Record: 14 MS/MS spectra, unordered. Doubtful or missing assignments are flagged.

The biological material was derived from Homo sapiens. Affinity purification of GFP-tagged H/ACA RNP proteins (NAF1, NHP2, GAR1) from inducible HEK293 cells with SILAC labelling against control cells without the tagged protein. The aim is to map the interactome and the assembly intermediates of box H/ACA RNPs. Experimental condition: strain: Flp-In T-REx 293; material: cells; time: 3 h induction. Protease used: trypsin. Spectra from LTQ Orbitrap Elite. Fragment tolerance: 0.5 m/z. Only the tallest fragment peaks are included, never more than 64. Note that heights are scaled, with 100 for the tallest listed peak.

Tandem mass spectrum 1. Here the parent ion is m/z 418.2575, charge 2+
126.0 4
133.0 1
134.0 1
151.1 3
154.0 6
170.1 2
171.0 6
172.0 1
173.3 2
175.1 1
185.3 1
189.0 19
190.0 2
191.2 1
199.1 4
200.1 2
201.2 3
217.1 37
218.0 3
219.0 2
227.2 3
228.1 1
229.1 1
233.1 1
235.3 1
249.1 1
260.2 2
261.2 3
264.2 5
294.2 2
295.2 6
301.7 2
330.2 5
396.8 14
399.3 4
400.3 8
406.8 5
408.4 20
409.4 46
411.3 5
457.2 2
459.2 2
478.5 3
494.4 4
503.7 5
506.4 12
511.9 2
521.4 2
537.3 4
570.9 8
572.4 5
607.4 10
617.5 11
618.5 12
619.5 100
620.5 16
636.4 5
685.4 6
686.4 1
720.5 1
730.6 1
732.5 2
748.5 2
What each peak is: 619.5 y5, 409.4 precursor-H2O^2+, 217.1 b2, 189.0 a2, 620.5 y5 M+1, 506.4 y4, 685.4 b6, 572.4 b5, 330.2 b3, 264.2 y2, 199.1 b2-H2O, 151.1 y1, 459.2 b4, 748.5 y6, 686.4 b6 M+1
Sequence: SELELLK[Label:2H(4)] [98%]

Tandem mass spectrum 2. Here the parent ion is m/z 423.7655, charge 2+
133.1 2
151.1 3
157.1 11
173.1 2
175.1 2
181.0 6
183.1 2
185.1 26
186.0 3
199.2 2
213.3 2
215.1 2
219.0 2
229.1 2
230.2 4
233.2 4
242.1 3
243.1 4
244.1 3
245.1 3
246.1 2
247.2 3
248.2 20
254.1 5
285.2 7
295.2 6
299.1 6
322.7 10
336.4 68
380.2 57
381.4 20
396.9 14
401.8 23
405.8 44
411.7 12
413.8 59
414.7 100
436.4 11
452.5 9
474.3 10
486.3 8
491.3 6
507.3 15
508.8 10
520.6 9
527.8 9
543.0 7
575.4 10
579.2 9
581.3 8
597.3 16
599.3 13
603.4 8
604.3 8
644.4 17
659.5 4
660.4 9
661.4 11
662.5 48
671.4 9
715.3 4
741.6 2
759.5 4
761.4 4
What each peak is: 414.7 precursor-H2O^2+, 380.2 y7^2+, 662.5 y6, 185.1 b2, 248.2 y2, 644.4 y6-H2O, 599.3 b6, 157.1 a2, 474.3 y4, 575.4 y5, 581.3 b6-H2O, 486.3 b5, 254.1 b3-H2O, 230.2 y2-H2O, 759.5 y7, 151.1 y1, 133.1 y1-H2O
Sequence: SPSTLLPK[Label:2H(4)] [99%]

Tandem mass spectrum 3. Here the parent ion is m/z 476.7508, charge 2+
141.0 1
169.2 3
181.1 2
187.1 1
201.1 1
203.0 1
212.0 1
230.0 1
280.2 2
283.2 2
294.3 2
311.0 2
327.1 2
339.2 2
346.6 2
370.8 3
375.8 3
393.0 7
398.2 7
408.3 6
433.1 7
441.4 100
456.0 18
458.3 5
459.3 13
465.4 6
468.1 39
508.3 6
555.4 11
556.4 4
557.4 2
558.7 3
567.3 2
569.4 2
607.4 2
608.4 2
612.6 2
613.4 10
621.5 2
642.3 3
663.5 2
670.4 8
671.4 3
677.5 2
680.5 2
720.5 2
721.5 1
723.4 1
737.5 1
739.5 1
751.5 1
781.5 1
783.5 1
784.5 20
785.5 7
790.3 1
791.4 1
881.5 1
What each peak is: 441.4 y7^2+, 468.1 precursor-H2O^2+, 784.5 y6, 555.4 y4, 670.4 y5, 785.5 y6 M+1, 398.2 b4, 393.0 y6^2+, 408.3 y3, 556.4 y4 M+1, 642.3 b6-NH3, 169.2 b2, 671.4 y5 M+1, 283.2 b3, 181.1 y1, 294.3 y2
Sequence: APNDFNLR[Label:13C(6)] [99%]

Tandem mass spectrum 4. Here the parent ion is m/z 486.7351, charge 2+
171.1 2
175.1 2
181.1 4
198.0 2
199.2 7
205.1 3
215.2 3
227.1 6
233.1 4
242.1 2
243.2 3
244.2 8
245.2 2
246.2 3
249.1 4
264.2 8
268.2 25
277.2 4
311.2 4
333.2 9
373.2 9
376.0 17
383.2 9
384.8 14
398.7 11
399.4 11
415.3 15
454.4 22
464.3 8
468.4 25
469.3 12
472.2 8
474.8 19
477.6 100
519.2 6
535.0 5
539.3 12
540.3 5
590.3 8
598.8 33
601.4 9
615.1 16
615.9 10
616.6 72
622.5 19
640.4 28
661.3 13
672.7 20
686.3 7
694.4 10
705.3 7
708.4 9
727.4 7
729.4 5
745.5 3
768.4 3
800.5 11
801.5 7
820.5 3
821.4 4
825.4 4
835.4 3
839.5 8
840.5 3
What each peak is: 477.6 precursor-H2O^2+, 640.4 y5, 268.2 y2, 454.4 y4, 384.8 y6^2+, 333.2 b3, 383.2 y3, 590.3 b5, 705.3 b6, 519.2 b4, 825.4 y7, 181.1 y1, 205.1 b2, 768.4 y6
Sequence: FGQWADSR[Label:13C(6)] [99%]

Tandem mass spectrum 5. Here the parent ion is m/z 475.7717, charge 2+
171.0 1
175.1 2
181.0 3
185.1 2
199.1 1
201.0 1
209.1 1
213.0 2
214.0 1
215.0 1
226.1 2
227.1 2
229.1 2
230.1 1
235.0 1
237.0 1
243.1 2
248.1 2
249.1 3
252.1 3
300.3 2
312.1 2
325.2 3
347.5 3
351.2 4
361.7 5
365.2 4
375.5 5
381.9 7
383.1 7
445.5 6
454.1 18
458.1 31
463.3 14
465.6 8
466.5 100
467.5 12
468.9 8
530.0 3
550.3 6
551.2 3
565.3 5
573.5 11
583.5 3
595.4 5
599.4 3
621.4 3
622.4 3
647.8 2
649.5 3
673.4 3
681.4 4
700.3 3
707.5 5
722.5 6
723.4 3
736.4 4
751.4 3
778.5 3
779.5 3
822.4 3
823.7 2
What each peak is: 466.5 precursor-H2O^2+, 454.1 b5-H2O, 383.1 b4-H2O, 550.3 y5, 722.5 y7, 351.2 y3, 681.4 b7-H2O, 621.4 y6, 252.1 y2, 181.0 y1, 551.2 y5 M+1
Sequence: EVTAAQVAR[Label:13C(6)] [99%]

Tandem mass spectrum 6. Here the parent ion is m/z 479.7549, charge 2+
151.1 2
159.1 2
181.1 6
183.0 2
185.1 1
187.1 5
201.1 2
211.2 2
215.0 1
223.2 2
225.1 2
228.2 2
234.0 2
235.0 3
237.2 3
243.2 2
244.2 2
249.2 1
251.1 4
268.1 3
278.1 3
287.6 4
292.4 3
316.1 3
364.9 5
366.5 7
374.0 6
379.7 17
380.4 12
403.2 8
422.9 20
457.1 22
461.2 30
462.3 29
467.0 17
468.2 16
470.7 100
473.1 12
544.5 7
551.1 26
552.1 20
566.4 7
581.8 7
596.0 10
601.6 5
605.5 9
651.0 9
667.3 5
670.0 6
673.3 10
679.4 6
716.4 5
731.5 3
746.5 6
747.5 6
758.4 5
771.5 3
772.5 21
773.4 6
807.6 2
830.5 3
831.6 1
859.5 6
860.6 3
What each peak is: 470.7 precursor-H2O^2+, 772.5 y6, 673.3 y5, 544.5 y4, 773.4 y6 M+1, 679.4 b6, 859.5 y7, 187.1 b2, 860.6 y7 M+1
Sequence: VSVEYTEK[Label:2H(4)] [85%]

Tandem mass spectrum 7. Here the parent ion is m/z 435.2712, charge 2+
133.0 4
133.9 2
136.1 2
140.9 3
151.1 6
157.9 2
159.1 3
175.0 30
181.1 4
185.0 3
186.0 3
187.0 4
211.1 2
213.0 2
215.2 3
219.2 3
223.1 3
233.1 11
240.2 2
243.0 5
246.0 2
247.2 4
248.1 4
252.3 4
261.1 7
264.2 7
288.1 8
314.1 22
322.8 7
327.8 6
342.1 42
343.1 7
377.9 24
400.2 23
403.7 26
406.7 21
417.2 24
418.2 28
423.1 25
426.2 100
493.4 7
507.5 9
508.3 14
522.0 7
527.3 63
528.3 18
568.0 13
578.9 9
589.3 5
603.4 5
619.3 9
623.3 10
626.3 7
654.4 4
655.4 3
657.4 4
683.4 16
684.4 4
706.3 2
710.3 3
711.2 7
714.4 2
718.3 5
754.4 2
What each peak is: 426.2 precursor-H2O^2+, 527.3 y4 or b5, 377.9 y6^2+, 181.1 y1, 187.0 a2, 215.2 b2
Sequence: DVQLAR[Label:13C(6)]R[Label:13C(6)] [95%]

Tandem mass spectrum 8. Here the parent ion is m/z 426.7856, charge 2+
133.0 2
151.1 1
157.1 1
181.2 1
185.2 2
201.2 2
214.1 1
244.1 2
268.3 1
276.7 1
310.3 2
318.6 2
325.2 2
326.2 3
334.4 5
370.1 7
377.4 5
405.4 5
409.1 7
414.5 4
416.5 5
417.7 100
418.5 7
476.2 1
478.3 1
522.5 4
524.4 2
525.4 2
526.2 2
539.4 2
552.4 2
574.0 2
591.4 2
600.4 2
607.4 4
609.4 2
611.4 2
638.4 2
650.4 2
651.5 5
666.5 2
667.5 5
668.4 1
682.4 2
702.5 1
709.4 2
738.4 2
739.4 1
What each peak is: no ion series assigned
Sequence: no reliable match

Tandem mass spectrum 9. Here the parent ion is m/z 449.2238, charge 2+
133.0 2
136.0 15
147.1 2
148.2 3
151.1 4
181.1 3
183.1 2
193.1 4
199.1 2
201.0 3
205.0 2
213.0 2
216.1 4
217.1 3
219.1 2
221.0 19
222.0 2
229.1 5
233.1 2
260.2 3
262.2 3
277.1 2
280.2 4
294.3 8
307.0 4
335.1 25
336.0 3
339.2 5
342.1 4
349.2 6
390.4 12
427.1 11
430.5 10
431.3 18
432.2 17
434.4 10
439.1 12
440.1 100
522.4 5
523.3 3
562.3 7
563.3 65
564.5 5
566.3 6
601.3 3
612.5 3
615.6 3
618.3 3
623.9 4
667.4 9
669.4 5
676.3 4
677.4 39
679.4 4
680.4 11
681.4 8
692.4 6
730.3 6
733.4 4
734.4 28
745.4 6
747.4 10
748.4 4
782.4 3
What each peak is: 440.1 precursor-H2O^2+, 563.3 y4, 677.4 y5, 734.4 y6, 335.1 b3, 221.0 b2, 747.4 b6, 730.3 b6-NH3, 339.2 y5^2+, 564.5 y4 M+1, 151.1 y1, 193.1 a2, 748.4 b6 M+1, 280.2 y2, 618.3 b5, 262.2 y2-H2O, 601.3 b5-NH3
Sequence: YGNPWEK[Label:2H(4)] [99%]

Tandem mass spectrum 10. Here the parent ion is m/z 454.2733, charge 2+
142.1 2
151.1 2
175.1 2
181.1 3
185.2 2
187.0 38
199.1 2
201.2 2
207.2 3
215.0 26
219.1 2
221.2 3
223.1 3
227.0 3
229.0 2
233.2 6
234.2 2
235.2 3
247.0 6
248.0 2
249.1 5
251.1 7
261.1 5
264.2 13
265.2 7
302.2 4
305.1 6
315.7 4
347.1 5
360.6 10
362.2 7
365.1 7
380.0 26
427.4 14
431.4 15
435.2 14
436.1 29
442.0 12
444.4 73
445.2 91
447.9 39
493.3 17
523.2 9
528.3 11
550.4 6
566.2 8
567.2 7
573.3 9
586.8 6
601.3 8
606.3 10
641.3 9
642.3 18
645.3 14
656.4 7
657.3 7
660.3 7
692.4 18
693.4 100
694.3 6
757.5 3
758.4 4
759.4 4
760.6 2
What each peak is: 693.4 y6, 445.2 precursor-H2O^2+, 187.0 a2, 215.0 b2, 493.3 y4, 528.3 b5, 606.3 y5, 601.3 a6, 362.2 y3-H2O, 694.3 y6 M+1, 347.1 y6^2+, 261.1 y2-H2O, 302.2 b3, 757.5 b7, 151.1 y1
Sequence: DVSLLTQK[Label:2H(4)] [95%]

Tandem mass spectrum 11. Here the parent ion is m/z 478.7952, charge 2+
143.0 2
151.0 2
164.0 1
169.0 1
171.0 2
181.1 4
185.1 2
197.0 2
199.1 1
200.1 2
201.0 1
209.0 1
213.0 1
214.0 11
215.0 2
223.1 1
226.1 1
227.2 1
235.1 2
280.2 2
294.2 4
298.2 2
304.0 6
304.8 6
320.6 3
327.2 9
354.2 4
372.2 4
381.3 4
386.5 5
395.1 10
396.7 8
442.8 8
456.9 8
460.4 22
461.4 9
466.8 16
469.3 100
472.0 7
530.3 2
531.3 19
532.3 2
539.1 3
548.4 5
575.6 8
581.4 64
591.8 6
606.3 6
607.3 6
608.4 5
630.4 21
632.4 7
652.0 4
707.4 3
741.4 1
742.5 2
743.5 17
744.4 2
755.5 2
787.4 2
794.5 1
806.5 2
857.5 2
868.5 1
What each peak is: 469.3 precursor-H2O^2+, 630.4 y6, 531.3 y5, 743.5 y7, 214.0 b2, 327.2 b3, 372.2 y7^2+, 707.4 b7, 197.0 b2-NH3, 744.4 y7 M+1, 806.5 b8, 532.3 y5 M+1
Sequence: VNLVSGHVK[Label:2H(4)] [99%]

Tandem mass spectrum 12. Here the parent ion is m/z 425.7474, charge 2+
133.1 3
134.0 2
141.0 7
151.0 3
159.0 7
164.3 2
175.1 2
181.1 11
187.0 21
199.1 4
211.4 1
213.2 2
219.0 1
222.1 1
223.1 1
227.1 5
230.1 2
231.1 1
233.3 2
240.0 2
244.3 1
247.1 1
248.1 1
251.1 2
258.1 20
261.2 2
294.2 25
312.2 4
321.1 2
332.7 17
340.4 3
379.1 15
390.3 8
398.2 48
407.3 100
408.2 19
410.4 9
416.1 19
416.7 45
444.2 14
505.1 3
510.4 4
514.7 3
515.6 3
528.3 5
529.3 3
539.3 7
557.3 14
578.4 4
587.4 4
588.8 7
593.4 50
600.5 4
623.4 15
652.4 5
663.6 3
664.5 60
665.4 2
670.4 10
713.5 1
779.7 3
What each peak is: 407.3 y3, 664.5 y5, 593.4 y4, 416.7 precursor-H2O^2+, 294.2 y2, 187.0 b2, 258.1 b3, 408.2 y3 M+1, 332.7 y5^2+, 444.2 b4, 557.3 b5, 181.1 y1, 670.4 b6, 539.3 b5-H2O, 652.4 b6-H2O, 665.4 y5 M+1, 230.1 a3, 240.0 b3-H2O
Sequence: ADAWLLR[Label:13C(6)] [99%]

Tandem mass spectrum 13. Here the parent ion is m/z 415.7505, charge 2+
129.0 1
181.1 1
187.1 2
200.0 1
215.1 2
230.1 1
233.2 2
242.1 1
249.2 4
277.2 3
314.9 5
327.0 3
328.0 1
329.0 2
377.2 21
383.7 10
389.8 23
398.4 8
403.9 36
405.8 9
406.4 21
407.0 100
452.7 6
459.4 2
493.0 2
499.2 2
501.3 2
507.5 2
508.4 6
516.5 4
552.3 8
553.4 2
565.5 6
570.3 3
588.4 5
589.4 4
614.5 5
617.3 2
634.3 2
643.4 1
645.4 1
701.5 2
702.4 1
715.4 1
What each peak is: 407.0 precursor-H2O^2+
Sequence: QLSALHR[Label:13C(6)] [25%]

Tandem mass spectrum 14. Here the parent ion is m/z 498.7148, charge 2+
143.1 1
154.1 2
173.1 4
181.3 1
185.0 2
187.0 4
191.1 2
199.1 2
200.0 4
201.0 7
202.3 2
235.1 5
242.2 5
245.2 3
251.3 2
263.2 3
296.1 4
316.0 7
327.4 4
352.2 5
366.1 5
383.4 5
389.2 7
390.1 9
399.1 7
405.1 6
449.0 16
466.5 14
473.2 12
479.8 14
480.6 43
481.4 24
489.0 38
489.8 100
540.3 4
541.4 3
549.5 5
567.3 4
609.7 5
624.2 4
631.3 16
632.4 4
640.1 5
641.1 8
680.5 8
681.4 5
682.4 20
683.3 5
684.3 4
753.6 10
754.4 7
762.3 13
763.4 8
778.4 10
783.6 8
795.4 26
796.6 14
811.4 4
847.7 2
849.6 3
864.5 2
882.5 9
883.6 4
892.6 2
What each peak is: no ion series assigned
Sequence: not identified